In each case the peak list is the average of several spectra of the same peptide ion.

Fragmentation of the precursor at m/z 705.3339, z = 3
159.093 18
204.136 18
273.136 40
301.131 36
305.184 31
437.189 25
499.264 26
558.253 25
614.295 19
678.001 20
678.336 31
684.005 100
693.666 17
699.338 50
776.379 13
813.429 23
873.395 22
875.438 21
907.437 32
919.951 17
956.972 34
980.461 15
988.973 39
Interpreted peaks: 159.093 immonium W; 204.136 y2; 273.136 a2; 301.131 b2; 305.184 y3; 437.189 b7(2+); 499.264 y5; 558.253 b9(2+); 614.295 y6; 684.005 precursor-64(3+); 699.338 precursor-18(3+); 813.429 y8; 875.438 y16-64(2+); 907.437 y16(2+); 956.972 y17-64(2+); 980.461 y17-17(2+); 988.973 y17(2+)
Putative IDs:
1. HYGRPM[+15.9949]DIEWAKDGHTGK | secure
Bonds covered: 9 of 17
Stretches of unproven order: G3-D7, I8-E9, A11-K12, G14-H15, G17-K18

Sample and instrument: The analysed material came from Escherichia coli. Fragmentation | HCD.